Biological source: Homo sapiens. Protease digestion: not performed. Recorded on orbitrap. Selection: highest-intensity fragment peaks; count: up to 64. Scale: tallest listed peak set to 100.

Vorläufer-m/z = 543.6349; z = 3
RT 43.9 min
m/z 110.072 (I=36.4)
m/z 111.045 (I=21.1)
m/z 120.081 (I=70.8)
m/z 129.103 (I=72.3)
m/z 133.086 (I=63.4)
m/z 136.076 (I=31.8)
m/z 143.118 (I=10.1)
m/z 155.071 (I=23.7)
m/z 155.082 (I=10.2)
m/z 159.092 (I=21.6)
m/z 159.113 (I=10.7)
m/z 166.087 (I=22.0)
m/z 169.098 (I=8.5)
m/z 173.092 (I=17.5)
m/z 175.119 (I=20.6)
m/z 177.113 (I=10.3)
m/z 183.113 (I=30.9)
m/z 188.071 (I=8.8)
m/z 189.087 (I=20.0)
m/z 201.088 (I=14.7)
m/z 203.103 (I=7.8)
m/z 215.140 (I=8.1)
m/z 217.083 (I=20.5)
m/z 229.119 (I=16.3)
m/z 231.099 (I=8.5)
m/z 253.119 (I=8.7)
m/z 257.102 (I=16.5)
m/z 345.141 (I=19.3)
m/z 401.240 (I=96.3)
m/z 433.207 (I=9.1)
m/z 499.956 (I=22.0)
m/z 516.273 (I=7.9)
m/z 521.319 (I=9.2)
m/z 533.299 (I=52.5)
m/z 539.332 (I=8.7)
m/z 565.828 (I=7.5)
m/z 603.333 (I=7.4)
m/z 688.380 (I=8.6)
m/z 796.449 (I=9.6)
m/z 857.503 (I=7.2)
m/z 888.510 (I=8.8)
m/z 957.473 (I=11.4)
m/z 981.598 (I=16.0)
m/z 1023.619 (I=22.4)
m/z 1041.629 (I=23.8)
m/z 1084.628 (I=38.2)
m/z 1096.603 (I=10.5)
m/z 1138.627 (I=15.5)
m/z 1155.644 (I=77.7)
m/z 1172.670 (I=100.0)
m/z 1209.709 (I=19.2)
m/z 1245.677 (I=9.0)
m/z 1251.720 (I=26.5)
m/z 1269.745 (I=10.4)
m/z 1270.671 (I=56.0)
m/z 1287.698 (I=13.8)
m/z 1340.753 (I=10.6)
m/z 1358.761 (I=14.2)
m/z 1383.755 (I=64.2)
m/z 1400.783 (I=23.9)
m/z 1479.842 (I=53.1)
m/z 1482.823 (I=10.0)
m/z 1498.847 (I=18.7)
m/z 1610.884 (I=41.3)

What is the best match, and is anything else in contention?
EVIDQRLIEARRM - 0.99

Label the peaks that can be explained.
229.119 (b2+); 516.273 (y4-NH3+); 533.299 (y4+); 888.510 (y7+); 1096.603 (b9+); 1155.644 (y9-NH3+); 1172.670 (y9+); 1270.671 (y10-NH3+); 1287.698 (y10+); 1383.755 (y11-NH3+); 1400.783 (y11+); 1479.842 (b12+); 1482.823 (y12-NH3+)

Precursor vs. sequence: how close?
The calculated m/z comes out at 543.6349, for an error of 0.0 ppm.

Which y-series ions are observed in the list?
y4, y7, y9, y10 and y11.

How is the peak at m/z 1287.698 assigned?
m/z: 1287.698 | Ion: y10+ | Description: the last 10 residues (DQRLIEARRM), charge 1+